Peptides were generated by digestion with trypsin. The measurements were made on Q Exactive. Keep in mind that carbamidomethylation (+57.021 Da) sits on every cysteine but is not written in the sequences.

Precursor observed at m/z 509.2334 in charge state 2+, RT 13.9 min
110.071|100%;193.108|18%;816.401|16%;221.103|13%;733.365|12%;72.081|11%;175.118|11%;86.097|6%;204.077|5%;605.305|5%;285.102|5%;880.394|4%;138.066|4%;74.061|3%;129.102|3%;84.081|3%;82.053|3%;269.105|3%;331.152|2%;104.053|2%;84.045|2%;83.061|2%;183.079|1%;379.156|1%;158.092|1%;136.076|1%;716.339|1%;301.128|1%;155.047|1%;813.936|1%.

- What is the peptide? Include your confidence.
  HM[Oxidation]QGELMR [99%]

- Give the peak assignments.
  110.071 H immonium, 816.401 y7-CH4SO+, 221.103 b2-CH4SO+, 733.365 y6+, 175.118 y1+, 86.097 L/I immonium, 605.305 y5+, 285.102 b2+, 880.394 y7+, 104.053 M immonium, 84.045 E-H2O immonium, 158.092 y1-NH3+, 716.339 y6-NH3+

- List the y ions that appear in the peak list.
  y1, y5, y6 and y7.